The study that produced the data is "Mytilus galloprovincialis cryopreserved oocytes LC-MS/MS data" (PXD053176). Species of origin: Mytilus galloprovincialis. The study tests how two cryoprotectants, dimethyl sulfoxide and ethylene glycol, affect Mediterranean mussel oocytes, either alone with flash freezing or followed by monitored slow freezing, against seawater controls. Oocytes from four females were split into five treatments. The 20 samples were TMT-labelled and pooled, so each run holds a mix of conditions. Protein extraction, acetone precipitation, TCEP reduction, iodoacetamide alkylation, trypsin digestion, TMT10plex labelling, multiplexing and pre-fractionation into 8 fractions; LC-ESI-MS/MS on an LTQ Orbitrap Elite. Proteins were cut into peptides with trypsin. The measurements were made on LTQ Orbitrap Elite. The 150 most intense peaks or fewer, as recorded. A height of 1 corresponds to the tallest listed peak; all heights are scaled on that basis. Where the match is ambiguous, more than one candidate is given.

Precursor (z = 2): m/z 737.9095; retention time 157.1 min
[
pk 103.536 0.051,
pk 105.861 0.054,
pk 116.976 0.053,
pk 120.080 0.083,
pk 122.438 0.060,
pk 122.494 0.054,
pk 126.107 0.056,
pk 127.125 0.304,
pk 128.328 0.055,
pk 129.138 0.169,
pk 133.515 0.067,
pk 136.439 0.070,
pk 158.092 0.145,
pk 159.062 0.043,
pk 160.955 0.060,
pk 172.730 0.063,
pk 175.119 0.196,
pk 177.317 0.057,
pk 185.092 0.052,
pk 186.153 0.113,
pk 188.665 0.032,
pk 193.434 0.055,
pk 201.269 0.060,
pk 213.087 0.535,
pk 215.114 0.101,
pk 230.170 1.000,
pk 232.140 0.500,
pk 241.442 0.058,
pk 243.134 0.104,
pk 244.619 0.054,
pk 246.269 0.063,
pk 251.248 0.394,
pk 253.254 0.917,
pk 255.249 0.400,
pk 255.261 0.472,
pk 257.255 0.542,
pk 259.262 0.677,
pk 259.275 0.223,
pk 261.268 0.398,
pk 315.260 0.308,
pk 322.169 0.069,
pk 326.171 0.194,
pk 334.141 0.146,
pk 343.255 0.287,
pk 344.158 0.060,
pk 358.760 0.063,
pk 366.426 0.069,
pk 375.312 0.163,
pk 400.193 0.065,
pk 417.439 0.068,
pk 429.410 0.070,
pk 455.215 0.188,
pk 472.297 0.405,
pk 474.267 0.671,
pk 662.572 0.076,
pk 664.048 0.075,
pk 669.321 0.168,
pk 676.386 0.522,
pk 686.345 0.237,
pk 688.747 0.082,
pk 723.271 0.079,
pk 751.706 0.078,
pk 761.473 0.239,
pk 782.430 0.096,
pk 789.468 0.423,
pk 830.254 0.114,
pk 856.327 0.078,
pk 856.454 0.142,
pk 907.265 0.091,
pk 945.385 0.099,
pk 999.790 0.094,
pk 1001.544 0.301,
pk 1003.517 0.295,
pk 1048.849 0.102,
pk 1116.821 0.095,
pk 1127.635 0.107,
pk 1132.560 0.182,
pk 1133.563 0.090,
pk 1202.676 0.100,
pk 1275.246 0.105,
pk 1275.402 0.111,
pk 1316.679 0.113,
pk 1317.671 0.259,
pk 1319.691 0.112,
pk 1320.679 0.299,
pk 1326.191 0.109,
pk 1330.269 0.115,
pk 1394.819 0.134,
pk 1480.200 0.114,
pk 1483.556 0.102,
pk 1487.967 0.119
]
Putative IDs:
1. (+229.16)-IEFGLPDLEGR (very high)
Formula: C64[13C]4H108N15[15N]O20 | Explained intensity: 44% | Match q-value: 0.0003 | Protein match: 26S proteasome regulatory subunit 7 (MGAL_10B022921, A0A8B6D816) | Protein positions: 364-374
Labelled peaks:
120.080,Imm-F
127.125,reporter
129.138,reporter
158.092,y1-NH3
175.119,y1
215.114,y2-NH3
230.170,tag ion
232.140,y2
315.260,a1
326.171,int. LPD
334.141,int. EFG
343.255,b1
344.158,y3-NH3
455.215,int. PDLE
472.297,b2
474.267,y4
669.321,y6-NH3
676.386,b4
686.345,y6
761.473,a5
789.468,b5
856.454,y8
1001.544,b7
1003.517,y9
1132.560,y10
1133.563,y10 M+1